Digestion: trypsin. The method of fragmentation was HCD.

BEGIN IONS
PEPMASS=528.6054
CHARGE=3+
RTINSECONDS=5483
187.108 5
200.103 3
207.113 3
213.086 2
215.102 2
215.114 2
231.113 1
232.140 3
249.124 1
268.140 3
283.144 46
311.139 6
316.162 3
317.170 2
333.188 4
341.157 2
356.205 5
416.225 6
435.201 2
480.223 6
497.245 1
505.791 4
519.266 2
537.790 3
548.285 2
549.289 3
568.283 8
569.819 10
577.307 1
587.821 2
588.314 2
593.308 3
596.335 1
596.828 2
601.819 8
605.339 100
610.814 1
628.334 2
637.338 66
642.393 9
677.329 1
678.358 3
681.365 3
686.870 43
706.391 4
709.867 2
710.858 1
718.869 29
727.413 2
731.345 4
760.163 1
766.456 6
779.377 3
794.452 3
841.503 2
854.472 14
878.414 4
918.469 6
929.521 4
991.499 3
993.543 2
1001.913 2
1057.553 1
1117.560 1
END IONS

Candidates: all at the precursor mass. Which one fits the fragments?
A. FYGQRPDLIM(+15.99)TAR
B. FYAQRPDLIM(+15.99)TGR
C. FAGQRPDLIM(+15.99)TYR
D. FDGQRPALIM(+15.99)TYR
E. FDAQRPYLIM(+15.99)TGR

B fits best.

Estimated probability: 99%
Explained peaks: 200.103 -> internal AQ, 213.086 -> internal PD, 215.114 -> y2-NH3, 232.140 -> y2, 283.144 -> a2, 311.139 -> b2, 316.162 -> y3-NH3, 333.188 -> y3, 356.205 -> internal AQR, 416.225 -> y4-CH4SO, 480.223 -> y4, 497.245 -> internal QRPD, 505.791 -> y9-CH4SO²⁺, 519.266 -> internal YAQR, 537.790 -> y9²⁺, 569.819 -> y10-CH4SO²⁺, 593.308 -> y5, 601.819 -> y10²⁺, 605.339 -> y11-CH4SO²⁺, 628.334 -> y11-H2O²⁺, 637.338 -> y11²⁺, 642.393 -> y6-CH4SO, 686.870 -> y12-CH4SO²⁺, 706.391 -> y6, 709.867 -> y12-H2O²⁺, 718.869 -> y12²⁺, 854.472 -> y8-CH4SO, 878.414 -> b7, 918.469 -> y8, 991.499 -> b8, 1057.553 -> y9-NH3